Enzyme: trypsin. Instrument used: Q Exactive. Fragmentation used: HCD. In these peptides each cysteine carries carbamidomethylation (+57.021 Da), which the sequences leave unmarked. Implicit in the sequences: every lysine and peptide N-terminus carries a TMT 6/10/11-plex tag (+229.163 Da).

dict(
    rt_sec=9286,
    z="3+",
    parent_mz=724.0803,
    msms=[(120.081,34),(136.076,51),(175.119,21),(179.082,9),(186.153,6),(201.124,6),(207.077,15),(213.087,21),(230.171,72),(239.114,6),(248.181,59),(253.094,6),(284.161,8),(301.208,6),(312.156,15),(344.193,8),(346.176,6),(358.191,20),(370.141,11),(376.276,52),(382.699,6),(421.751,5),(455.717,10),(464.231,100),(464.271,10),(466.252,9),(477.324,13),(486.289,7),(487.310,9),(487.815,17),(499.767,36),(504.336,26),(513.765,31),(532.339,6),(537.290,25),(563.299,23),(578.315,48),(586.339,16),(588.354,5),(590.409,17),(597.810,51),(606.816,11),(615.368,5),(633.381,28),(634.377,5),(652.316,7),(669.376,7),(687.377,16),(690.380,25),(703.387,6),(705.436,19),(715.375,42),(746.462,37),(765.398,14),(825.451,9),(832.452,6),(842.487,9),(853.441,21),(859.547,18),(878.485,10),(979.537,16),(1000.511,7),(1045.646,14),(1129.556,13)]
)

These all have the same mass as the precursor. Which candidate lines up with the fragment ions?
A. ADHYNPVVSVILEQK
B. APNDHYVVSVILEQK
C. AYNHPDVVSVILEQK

AYNHPDVVSVILEQK, option C.

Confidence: confident
Assigned peaks:
136.08	imm Y
213.09	internal-PD
230.17	whole tag
301.21	b1
312.16	internal-PDV
358.19	b4++
376.28	y1
455.72	b6-NH3++
464.23	b6++
464.27	b2
487.31	y2-NH3
504.34	y2
513.77	b7++
563.30	b8++
578.32	b3
597.81	b9-H2O++
606.82	b9++
615.37	y3-H2O
633.38	y3
687.38	a4
715.38	b4
746.46	y4
859.55	y5
1045.65	y7